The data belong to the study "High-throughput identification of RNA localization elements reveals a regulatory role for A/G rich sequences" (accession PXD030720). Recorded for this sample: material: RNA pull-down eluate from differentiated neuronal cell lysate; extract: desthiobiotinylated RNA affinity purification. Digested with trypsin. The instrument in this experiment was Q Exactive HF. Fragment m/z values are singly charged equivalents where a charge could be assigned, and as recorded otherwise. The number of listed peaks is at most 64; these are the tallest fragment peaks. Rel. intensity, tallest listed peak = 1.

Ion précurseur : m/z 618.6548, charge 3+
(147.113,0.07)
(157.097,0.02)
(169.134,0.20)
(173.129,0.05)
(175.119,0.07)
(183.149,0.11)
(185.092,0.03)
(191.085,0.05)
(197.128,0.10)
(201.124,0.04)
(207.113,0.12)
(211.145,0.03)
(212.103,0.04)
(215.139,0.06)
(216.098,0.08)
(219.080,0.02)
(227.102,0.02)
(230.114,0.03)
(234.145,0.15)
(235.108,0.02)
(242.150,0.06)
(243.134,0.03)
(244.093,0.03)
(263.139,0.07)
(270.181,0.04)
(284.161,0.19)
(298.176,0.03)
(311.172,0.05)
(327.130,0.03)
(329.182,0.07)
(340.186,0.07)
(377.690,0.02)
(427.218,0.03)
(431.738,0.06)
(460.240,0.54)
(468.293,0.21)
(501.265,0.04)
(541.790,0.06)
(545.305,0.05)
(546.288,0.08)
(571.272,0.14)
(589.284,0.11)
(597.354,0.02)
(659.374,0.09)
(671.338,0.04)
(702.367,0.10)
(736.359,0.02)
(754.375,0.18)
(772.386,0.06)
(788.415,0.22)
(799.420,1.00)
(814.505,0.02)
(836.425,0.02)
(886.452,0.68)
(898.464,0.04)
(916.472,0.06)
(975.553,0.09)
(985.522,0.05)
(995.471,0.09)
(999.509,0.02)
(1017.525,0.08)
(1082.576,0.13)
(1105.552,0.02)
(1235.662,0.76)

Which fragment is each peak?
799.42	y7
886.45	y8
460.24	y4
169.13	internal-PV-CO
284.16	internal-PVS
754.38	b8-H2O
234.15	y2
571.27	y5-H2O
1082.58	y10
589.28	y5
183.15	internal-PI-CO
702.37	y6
197.13	internal-PV
216.10	internal-SQ
147.11	y1
340.19	internal-PIE
329.18	b3
215.14	internal-IE-CO
772.39	b8
541.79	y10 2+
311.17	b3-H2O
985.52	y9
173.13	a2
671.34	b7
201.12	b2
212.10	internal-GAT-H2O
427.22	internal-SPIE
244.09	internal-N(deam)GA
298.18	internal-TPV
211.15	internal-PI
230.11	internal-GAT
243.13	internal-IE
185.09	internal-SP
227.10	internal-EP
157.10	internal-SP-CO

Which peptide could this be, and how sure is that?
- LSQVN(deam)GATPVSPIEPESK	probable